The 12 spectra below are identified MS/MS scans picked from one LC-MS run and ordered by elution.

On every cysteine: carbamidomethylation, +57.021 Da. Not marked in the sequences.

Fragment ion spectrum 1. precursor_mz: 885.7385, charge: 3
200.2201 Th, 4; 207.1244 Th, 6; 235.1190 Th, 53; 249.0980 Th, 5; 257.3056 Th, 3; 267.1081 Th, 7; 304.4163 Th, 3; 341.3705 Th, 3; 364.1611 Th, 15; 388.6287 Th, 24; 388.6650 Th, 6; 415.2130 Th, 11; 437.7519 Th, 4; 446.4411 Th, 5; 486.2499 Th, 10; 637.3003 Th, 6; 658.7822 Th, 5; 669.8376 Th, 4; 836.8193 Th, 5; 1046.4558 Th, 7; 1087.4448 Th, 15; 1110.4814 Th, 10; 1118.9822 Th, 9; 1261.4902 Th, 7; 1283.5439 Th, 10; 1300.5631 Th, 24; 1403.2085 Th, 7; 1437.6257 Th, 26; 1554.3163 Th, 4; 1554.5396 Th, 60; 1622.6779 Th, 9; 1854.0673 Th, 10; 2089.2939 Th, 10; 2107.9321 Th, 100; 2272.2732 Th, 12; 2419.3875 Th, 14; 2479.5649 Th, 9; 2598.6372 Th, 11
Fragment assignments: 415.2130 y3 +HMK | 486.2499 y4 +A | 1087.4448 y10 | 1300.5631 y12 +NV | 1437.6257 y13 +H | 2107.9321 y19 | 1118.9822 y20^2 +E | 235.1190 y4-NH3^2 | 1283.5439 y12-NH3 | 1110.4814 y20-NH3^2 | 249.0980 int. HE-H2O | 267.1081 int. HE | 364.1611 int. PHE
Potential peptides:
* LAPHEPVSSYHHNVGEDNADAHMK [90%]
Explained intensity: 55%; Bonds covered: 7 of 23

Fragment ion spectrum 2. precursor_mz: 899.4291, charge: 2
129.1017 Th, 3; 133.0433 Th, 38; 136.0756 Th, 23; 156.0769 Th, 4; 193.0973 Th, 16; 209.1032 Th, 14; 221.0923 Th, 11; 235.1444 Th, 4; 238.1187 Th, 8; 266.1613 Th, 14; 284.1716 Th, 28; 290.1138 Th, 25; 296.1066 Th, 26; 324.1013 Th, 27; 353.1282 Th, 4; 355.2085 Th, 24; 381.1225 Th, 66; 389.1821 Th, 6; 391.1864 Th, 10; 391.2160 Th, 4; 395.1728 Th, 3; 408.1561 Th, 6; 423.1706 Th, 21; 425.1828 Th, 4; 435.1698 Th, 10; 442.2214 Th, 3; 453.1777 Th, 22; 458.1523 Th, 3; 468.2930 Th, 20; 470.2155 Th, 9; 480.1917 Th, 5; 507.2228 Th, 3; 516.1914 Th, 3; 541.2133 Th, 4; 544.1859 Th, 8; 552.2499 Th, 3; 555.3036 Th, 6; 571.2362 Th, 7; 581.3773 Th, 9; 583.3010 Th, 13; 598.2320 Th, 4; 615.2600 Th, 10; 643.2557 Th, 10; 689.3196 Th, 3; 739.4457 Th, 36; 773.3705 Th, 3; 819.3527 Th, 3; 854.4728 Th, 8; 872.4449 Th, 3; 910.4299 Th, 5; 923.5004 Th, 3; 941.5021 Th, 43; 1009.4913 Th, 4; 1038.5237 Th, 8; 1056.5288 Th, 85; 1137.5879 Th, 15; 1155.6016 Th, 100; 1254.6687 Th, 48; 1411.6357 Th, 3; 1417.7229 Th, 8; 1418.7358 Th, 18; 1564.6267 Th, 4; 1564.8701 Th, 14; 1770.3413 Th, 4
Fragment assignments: 284.1716 y2 +HK | 355.2085 y3 +A | 468.2930 y4 +I | 581.3773 y5 +I | 739.4457 y7 +GT | 854.4728 y8 +D | 941.5021 y9 +S | 1056.5288 y10 +D | 1155.6016 y11 +V | 1254.6687 y12 +V | 1417.7229 y13 +Y | 221.0923 b2 +GY | 381.1225 b3 +C | 544.1859 b4 +Y | 643.2557 b5 +V | 129.1017 y1-H2O | 266.1613 y2-H2O | 923.5004 y9-H2O | 1038.5237 y10-H2O | 1137.5879 y11-H2O | 193.0973 a2 | 353.1282 a3 | 516.1914 a4 | 615.2600 a5 | 209.1032 int. AH | 296.1066 int. YC-CO | 324.1013 int. YC | 423.1706 int. CYV | 133.0433 imm(C(cam)) | 136.0756 imm(Y)
Potential peptides:
* GYCYVVDSDGTIIAHK [99%]
Explained intensity: 76%; Bonds covered: 12 of 15

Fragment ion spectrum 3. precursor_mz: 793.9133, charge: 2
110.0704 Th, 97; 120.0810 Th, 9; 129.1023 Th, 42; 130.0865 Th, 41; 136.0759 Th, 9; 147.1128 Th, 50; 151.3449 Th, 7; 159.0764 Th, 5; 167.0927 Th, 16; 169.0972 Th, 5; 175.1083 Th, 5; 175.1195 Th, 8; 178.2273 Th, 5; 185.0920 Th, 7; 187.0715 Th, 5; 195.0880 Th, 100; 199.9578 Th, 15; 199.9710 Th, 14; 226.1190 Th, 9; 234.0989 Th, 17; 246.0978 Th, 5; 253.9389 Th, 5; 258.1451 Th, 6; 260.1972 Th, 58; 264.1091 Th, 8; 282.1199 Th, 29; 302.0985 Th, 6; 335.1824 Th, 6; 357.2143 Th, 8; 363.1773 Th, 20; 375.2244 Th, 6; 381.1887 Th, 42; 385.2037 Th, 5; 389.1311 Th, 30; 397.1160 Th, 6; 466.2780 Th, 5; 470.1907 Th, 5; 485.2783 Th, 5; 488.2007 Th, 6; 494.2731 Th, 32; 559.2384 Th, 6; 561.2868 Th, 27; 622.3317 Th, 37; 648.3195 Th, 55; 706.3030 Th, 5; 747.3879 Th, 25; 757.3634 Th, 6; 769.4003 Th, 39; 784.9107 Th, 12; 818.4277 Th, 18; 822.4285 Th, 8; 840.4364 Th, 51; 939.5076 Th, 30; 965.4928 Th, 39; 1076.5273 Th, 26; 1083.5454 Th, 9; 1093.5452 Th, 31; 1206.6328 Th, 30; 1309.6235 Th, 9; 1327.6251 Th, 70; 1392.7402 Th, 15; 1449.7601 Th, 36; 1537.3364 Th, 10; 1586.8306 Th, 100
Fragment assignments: 147.1128 y1 +K | 260.1972 y2 +I | 375.2244 y3 +D | 561.2868 y5 +GE | 648.3195 y6 +S | 747.3879 y7 +V | 818.4277 y8 +A | 965.4928 y9 +F | 1093.5452 y10 +Q | 1206.6328 y11 +I | 1392.7402 y13 +SV | 1449.7601 y14 +G | 195.0880 b2 +HG | 282.1199 b3 +S | 381.1887 b4 +V | 494.2731 b5 +I | 622.3317 b6 +Q | 769.4003 b7 +F | 385.2037 b7^2 | 840.4364 b8 +A | 939.5076 b9 +V | 1327.6251 b13 | 129.1023 y1-H2O | 130.0865 y1-NH3 | 357.2143 y3-H2O | 1076.5273 y10-NH3 | 264.1091 b3-H2O | 363.1773 b4-H2O | 822.4285 b8-H2O | 1309.6235 b13-H2O | 167.0927 a2 | 466.2780 a5 | 784.9107 parent-H2O^2 | 159.0764 int. GE-CO | 187.0715 int. GE | 258.1451 int. AVS | 302.0985 int. GED | 389.1311 int. SGED | 110.0704 imm(H) | 120.0810 imm(F)
Potential peptides:
* HGSVIQFAVSGEDIK [99%]
Explained intensity: 81%; Bonds covered: 13 of 14

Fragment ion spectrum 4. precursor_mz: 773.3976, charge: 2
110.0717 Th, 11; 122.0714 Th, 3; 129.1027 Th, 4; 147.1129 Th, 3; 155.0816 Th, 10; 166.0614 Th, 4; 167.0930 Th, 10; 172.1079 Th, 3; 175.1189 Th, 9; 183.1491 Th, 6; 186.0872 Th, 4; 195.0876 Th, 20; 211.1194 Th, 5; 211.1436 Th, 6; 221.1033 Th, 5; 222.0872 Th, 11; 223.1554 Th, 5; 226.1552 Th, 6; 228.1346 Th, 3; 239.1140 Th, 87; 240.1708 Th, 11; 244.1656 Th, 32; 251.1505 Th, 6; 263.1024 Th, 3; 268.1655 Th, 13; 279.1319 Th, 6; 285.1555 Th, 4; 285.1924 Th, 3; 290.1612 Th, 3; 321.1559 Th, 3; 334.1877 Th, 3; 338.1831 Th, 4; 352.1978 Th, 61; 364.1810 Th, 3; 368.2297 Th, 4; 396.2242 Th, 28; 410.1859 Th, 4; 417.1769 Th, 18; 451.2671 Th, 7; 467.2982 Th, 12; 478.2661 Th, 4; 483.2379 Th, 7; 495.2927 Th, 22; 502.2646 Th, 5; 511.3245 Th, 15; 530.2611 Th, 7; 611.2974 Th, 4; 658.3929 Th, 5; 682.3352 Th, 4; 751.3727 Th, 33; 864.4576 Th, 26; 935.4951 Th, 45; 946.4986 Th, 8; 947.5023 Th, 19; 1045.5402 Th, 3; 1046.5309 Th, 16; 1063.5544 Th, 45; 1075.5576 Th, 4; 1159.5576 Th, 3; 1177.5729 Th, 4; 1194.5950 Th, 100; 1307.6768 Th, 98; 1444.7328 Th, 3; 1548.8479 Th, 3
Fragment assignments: 175.1189 y1 +R | 338.1831 y2 +Y | 451.2671 y3 +I | 751.3727 y6 +GNE | 864.4576 y7 +I | 935.4951 y8 +A | 1063.5544 y9 +Q | 1194.5950 y10 +M | 1307.6768 y11 +L | 1444.7328 y12 +H | 239.1140 b2 +TH | 352.1978 b3 +L | 483.2379 b4 +M | 611.2974 b5 +Q | 682.3352 b6 +A | 321.1559 y2-NH3 | 1045.5402 y9-H2O | 1046.5309 y9-NH3 | 1177.5729 y10-NH3 | 221.1033 b2-H2O | 334.1877 b3-H2O | 211.1194 a2 | 223.1554 int. HL-CO | 251.1505 int. HL | 285.1555 int. IGN | 110.0717 imm(H)
Potential peptides:
* THLMQAIGNEIYR [99%]
Explained intensity: 65%; Bonds covered: 10 of 12

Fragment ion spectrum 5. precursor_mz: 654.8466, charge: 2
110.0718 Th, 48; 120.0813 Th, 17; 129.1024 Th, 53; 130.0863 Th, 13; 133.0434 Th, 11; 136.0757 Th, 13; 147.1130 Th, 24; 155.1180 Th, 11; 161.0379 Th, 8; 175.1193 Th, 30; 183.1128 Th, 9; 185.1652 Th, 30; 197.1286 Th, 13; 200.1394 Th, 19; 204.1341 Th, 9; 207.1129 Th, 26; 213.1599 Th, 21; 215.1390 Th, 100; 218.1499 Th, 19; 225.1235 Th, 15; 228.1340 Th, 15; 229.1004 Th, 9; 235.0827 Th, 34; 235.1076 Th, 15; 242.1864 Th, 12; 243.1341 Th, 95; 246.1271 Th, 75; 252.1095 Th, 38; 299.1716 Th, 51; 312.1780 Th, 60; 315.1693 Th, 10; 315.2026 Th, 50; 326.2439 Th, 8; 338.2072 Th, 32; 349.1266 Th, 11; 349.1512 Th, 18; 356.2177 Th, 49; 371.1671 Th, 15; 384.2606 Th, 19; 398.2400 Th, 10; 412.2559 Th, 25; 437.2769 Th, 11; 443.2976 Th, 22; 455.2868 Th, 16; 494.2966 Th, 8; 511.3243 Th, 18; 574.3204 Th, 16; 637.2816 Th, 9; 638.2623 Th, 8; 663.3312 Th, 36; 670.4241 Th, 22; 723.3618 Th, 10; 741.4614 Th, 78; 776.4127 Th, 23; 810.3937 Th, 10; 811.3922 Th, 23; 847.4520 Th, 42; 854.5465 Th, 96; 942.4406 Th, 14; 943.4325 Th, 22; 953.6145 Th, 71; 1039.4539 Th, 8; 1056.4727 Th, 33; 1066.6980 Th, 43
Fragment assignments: 147.1130 y1 +K | 204.1341 y2 +G | 663.3312 y7 | 776.4127 y8 +I | 847.4520 y9 +A | 235.1076 b2 +SF | 349.1512 b3 +N | 129.1024 y1-H2O | 130.0863 y1-NH3 | 315.1693 y3-H2O | 207.1129 a2 | 120.0813 imm(F)
Potential peptides:
* SFNIAIGTTAEGK [90%]
Explained intensity: 16%; Bonds covered: 7 of 12
Probable co-eluting peptide: EIIVLANLKPAK, 2+, precursor 654.92. Ions: 218.1499 y2 | 243.1341 b2 | 315.2026 y3 | 356.2177 b3 | 443.2976 y4 | 455.2868 b4 | 670.4241 y6 | 741.4614 y7 | 854.5465 y8 | 953.6145 y9 | 1066.6980 y10

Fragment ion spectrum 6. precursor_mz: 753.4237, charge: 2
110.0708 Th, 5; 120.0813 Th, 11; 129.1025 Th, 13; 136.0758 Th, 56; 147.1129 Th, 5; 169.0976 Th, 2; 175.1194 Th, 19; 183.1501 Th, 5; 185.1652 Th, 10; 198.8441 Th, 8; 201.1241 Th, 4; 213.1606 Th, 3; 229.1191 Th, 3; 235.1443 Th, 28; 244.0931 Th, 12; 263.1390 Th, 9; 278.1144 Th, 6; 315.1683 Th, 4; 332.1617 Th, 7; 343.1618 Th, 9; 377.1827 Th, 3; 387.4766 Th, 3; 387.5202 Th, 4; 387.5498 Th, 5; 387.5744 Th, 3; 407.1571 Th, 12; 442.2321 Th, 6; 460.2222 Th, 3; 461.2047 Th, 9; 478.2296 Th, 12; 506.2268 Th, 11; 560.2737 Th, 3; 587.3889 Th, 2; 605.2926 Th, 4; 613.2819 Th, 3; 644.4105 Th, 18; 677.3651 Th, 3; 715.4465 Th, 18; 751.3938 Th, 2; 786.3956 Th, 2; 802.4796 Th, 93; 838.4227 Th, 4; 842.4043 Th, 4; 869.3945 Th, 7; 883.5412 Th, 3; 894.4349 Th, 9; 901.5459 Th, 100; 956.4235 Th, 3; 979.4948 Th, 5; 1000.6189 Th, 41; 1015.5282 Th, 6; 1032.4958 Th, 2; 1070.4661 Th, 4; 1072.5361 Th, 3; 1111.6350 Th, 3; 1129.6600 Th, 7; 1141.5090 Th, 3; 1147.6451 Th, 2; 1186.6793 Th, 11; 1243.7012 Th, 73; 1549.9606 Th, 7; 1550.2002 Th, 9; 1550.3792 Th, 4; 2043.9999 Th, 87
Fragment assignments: 175.1194 y1 +R | 587.3889 y5 | 644.4105 y6 +G | 715.4465 y7 +A | 802.4796 y8 +S | 901.5459 y9 +V | 1000.6189 y10 +V | 1129.6600 y11 +E | 1186.6793 y12 +G | 1243.7012 y13 +G | 263.1390 b2 +VY | 377.1827 b4 +GG | 506.2268 b5 +E | 605.2926 b6 +V | 883.5412 y9-H2O | 235.1443 a2 | 478.2296 a5 | 185.1652 int. LV-CO | 201.1241 int. SI | 213.1606 int. LV | 229.1191 int. EV | 244.0931 int. GGE | 278.1144 int. YGG | 315.1683 int. VSAG | 343.1618 int. GGEV | 407.1571 int. YGGE | 136.0758 imm(Y)
Potential peptides:
* VYGGEVVSAGSILVR [99%]
Explained intensity: 68%; Bonds covered: 10 of 14

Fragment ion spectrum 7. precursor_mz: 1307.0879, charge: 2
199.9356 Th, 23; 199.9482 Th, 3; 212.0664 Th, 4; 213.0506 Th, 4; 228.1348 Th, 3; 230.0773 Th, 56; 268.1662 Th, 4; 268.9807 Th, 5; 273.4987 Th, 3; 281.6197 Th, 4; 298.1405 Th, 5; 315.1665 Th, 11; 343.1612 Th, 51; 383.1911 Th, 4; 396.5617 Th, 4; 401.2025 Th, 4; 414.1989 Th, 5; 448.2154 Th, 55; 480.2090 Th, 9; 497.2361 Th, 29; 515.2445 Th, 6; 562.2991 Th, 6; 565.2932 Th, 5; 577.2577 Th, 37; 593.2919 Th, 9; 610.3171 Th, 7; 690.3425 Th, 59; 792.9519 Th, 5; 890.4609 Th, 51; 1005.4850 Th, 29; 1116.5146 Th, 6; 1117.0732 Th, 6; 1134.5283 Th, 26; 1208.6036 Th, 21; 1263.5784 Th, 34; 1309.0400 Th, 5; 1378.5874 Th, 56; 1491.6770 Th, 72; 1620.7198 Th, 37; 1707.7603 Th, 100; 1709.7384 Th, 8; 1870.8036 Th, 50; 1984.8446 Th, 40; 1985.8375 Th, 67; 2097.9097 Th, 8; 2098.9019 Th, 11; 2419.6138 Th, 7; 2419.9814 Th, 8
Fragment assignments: 448.2154 y4 | 577.2577 y5 +E | 690.3425 y6 +I | 890.4609 y8 +TV | 1005.4850 y9 +D | 1134.5283 y10 +E | 1263.5784 y11 +E | 1378.5874 y12 +D | 1491.6770 y13 +L | 1620.7198 y14 +E | 1707.7603 y15 +S | 1870.8036 y16 +Y | 1985.8375 y17 +D | 2098.9019 y18 +I | 230.0773 b2 +DN | 343.1612 b3 +I | 414.1989 b4 +A | 515.2445 b5 +T | 1116.5146 y10-H2O | 212.0664 b2-H2O | 213.0506 b2-NH3 | 497.2361 b5-H2O | 610.3171 b6-H2O | 315.1665 a3 | 228.1348 int. NI | 401.2025 int. ATID
Potential peptides:
* DNIATIDYSELDEEDTVIEGSER [99%]
Explained intensity: 82%; Bonds covered: 17 of 22

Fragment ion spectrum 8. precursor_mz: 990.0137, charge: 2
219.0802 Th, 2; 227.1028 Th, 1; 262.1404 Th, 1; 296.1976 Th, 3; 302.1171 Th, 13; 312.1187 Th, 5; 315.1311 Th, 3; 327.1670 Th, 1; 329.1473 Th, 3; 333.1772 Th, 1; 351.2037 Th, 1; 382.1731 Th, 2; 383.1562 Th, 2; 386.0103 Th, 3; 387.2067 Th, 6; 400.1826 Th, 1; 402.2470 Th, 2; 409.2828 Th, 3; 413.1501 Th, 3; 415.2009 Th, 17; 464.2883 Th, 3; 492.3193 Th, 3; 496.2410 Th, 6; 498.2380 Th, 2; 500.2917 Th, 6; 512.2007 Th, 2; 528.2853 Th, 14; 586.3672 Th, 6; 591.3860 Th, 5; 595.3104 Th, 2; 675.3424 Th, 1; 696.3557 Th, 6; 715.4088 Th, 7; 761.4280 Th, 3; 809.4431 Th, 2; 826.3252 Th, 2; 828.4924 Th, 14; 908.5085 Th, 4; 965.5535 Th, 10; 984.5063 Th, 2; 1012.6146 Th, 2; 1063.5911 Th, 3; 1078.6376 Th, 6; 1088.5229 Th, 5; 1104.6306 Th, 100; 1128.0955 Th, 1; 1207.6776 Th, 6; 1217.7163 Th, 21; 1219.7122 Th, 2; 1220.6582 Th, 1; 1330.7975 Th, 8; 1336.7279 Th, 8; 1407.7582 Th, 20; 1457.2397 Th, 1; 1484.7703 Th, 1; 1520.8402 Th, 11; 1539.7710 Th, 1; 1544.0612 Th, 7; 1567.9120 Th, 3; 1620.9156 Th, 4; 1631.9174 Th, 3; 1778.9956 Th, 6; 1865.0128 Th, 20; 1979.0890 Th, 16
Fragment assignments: 262.1404 y2 +DK | 333.1772 y3 +A | 496.2410 y4 +Y | 595.3104 y5 +V | 696.3557 y6 +T | 809.4431 y7 +I | 908.5085 y8 +V | 1104.6306 y10 +PV | 1217.7163 y11 +I | 1330.7975 y12 +I | 1631.9174 y15 +PGM[+15.9949] | 219.0802 b2 +SM | 1567.9120 y15-CH4SO | 296.1976 int. PVV | 302.1171 int. PGM[+15.9949] | 409.2828 int. IPVV | 415.2009 int. PGM[+15.9949]I | 528.2853 int. PGM[+15.9949]II
Potential peptides:
* SMEPGM[+15.9949]IIPVVITVYADK [98%]
Explained intensity: 49%; Bonds covered: 12 of 17
Probable co-eluting peptide: QAEAEGQEFISGTVIAEELHLEAIQVR, 3+, precursor 989.84. Ions: 329.1473 b3 | 400.1826 b4 | 402.2470 y3 | 586.3672 y5 | 715.4088 y6 | 828.4924 y7 | 965.5535 y8 | 1078.6376 y9 | 1207.6776 y10 | 1336.7279 y11 | 1407.7582 y12 | 1520.8402 y13 | 1865.0128 y17

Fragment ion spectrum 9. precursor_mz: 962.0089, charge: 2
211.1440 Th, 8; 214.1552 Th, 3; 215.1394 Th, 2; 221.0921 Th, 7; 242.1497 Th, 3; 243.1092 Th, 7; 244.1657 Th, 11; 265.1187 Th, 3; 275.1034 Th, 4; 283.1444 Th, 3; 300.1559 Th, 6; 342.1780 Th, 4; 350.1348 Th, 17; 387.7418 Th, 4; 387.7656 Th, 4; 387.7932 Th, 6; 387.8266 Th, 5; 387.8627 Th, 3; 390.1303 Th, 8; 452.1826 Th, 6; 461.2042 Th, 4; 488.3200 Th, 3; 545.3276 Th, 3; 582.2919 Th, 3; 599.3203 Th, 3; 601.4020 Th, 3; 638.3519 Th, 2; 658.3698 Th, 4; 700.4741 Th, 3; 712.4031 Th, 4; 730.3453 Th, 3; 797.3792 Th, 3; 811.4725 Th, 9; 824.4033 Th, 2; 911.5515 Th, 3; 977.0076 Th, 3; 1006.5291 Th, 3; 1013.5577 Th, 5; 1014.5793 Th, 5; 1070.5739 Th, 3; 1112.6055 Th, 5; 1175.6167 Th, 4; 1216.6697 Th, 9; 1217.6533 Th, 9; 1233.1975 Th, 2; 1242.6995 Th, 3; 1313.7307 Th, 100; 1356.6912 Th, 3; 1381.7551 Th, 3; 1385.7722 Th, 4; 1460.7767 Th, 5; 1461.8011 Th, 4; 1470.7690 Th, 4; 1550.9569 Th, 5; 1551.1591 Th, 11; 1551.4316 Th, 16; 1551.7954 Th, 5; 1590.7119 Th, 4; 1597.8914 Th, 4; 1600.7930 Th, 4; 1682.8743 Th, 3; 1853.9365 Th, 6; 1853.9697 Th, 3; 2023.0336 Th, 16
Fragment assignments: 244.1657 y2 +PK | 1006.5291 y8 | 1216.6697 y10 +PI | 1313.7307 y11 +P | 221.0921 b2 +YG | 350.1348 b3 +E | 300.1559 int. GEI | 599.3203 int. PPIYQ | 712.4031 int. PPIYQI
Potential peptides:
* YGEIFPPIYQIVVCPK [90%]
Explained intensity: 38%; Bonds covered: 6 of 15

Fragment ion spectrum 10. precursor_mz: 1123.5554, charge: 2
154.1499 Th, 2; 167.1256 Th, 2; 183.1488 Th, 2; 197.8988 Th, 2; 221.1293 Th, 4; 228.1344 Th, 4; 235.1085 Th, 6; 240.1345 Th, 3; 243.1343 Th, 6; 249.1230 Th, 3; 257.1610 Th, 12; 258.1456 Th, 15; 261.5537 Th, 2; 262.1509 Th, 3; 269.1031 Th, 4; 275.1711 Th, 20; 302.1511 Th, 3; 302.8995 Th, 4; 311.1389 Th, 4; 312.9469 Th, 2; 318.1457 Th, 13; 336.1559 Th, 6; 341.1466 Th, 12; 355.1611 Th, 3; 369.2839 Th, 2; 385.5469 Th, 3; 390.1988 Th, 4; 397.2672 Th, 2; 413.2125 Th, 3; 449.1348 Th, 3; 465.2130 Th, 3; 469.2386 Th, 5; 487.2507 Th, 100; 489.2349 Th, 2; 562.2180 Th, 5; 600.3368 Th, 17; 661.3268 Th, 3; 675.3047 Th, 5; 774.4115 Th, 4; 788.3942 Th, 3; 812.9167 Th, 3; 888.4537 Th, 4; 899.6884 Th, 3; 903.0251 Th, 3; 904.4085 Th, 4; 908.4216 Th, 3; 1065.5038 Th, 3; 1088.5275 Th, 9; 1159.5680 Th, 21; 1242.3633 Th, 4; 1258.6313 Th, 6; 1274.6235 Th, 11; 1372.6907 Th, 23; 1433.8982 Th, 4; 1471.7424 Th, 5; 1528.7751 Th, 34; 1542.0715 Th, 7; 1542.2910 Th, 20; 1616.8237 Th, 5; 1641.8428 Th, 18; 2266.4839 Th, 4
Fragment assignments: 275.1711 y2 +QK | 390.1988 y3 +D | 487.2507 y4 +P | 600.3368 y5 +I | 1274.6235 y11 | 1616.8237 y15 | 235.1085 b2 +YA | 336.1559 b3 +T | 257.1610 y2-H2O | 258.1456 y2-NH3 | 469.2386 y4-H2O | 1471.7424 y13-NH3 | 318.1457 b3-H2O | 465.2130 b4-H2O | 221.1293 int. TF-CO | 249.1230 int. TF | 341.1466 int. PDQ | 449.1348 int. SMDD
Potential peptides:
* YATFFGATLSMDDIIIPDQK [90%]
Explained intensity: 49%; Bonds covered: 8 of 19

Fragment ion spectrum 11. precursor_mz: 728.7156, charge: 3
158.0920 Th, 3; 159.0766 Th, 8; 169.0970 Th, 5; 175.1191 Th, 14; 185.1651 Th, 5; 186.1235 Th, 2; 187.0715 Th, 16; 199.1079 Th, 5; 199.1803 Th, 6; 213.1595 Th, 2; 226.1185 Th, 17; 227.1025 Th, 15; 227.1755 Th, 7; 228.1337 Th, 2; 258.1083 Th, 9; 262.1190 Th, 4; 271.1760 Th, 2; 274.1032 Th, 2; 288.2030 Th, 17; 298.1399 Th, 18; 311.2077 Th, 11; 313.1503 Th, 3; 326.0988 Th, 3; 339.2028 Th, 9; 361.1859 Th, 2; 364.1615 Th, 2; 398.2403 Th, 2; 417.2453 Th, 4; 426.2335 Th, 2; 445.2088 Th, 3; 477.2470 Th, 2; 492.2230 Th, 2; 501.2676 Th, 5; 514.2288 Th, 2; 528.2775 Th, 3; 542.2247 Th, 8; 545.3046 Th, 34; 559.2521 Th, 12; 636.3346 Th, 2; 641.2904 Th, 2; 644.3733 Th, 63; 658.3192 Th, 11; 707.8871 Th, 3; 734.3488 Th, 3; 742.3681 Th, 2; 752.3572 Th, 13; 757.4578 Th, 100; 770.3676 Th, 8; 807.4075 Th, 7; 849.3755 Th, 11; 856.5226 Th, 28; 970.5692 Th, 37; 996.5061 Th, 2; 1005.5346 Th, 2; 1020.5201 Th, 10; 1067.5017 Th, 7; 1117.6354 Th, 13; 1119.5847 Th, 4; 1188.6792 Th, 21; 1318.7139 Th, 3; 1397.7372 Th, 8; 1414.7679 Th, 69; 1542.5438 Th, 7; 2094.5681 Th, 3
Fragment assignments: 175.1191 y1 +R | 288.2030 y2 +L | 417.2453 y3 +E | 545.3046 y4 +Q | 644.3733 y5 +V | 757.4578 y6 +L | 856.5226 y7 +V | 970.5692 y8 +N | 1117.6354 y9 +F | 1188.6792 y10 +A | 1414.7679 y12 +PE | 707.8871 y12^2 | 187.0715 b2 +GE | 258.1083 b3 +A | 770.3676 b9 | 1067.5017 b12 +PEA | 158.0920 y1-NH3 | 271.1760 y2-NH3 | 528.2775 y4-NH3 | 1397.7372 y12-NH3 | 752.3572 b9-H2O | 159.0766 a2 | 742.3681 a9 | 169.0970 int. PA | 185.1651 int. VL-CO | 199.1079 int. PE-CO | 213.1595 int. VL | 226.1185 int. PAG | 227.1025 int. PE | 228.1337 int. VQ | 262.1190 int. FN | 298.1399 int. PEA | 313.1503 int. SPAG | 339.2028 int. PAGI | 361.1859 int. FNV | 445.2088 int. PEAF | 559.2521 int. PEAFN | 658.3192 int. PEAFNV
Potential peptides:
* GEASSPAGIPEAFNVLVQELR [99%]
Explained intensity: 84%; Bonds covered: 13 of 20

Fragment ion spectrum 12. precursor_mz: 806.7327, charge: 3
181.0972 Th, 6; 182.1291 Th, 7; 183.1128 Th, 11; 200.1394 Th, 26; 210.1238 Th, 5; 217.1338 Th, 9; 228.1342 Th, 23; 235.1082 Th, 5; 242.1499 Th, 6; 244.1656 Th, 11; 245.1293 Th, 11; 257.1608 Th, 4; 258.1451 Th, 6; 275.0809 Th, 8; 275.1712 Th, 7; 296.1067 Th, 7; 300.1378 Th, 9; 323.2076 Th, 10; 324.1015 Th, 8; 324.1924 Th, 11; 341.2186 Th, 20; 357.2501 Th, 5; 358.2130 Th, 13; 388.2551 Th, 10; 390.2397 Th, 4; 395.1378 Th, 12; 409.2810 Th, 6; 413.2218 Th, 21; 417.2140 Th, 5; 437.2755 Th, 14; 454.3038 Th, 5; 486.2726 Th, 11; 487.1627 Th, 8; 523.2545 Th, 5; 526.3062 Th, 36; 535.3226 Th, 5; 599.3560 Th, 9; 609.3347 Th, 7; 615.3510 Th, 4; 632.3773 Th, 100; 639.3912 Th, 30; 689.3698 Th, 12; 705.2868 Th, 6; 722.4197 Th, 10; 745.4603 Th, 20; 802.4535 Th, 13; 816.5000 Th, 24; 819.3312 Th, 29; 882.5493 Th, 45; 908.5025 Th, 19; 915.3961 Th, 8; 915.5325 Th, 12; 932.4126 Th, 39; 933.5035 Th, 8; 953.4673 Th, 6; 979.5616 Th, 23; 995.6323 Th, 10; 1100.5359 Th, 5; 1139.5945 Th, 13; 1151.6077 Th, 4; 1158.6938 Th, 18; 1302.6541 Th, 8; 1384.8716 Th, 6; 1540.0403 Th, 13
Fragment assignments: 275.1712 y2 +QK | 388.2551 y3 +L | 535.3226 y4 +F | 632.3773 y5 +P | 745.4603 y6 +L | 816.5000 y7 +A | 979.5616 y8 +Y | 1139.5945 y9 +C | 1302.6541 y10 +Y | 275.0809 b2 +NC | 705.2868 b6 | 819.3312 b7 +N | 932.4126 b8 +I | 257.1608 y2-H2O | 258.1451 y2-NH3 | 615.3510 y5-NH3 | 487.1627 b4-H2O | 358.2130 int. LPF | 395.1378 int. AYC | 486.2726 int. PFLQ
Potential peptides:
* NCTESLNILAYCYALPFLQK [99%]
Explained intensity: 40%; Bonds covered: 13 of 19
Probable co-eluting peptide: QVLLYIPAMIILPK, 2+, precursor 806.50. Ions: 228.1342 b2 | 244.1656 y2 | 341.2186 b3 | 357.2501 y3 | 454.3038 b4 | 882.5493 y8 | 995.6323 y9 | 1158.6938 y10 | 1384.8716 y12

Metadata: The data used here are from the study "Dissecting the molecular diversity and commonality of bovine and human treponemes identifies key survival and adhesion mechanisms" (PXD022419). Protease for the digest: trypsin. Spectra were acquired on Q Exactive.